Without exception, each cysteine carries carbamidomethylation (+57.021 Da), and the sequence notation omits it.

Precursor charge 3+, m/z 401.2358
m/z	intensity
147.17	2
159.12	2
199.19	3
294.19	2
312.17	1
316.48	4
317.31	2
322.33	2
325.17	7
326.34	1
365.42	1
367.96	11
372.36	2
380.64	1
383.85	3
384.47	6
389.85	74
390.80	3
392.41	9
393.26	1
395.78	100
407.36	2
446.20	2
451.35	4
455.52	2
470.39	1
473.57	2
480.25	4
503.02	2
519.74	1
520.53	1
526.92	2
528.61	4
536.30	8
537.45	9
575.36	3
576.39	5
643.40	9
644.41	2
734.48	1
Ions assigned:
294.19  y2 +FK
536.30  y4 +EL
367.96  y6^2 +PT
473.57  y8^2 +PN
537.45  y9^2 +K
451.35  b4-NH3
Peptide call: KKPNPTELFK
Posterior probability: 0.99
Modified residues: none; Elemental formula: C56H92N14O15; Monoisotopic mass: 1200.6867 Da; Precursor mass error: -0.9 ppm; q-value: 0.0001; Measured neutral mass: 1200.686 Da; Residues whose order the peaks leave open: P3-N4, P5-T6, E7-L8, F9-K10

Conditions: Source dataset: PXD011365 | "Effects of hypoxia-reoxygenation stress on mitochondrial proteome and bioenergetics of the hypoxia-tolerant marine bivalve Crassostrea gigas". The sample was sourced from Magallana gigas. Recorded for this sample: material: gill mitochondria; extract: phosphoprotein-enriched mitochondrial proteins. The enzyme used for digestion was trypsin. Expect fragment mass errors of up to 0.5 m/z.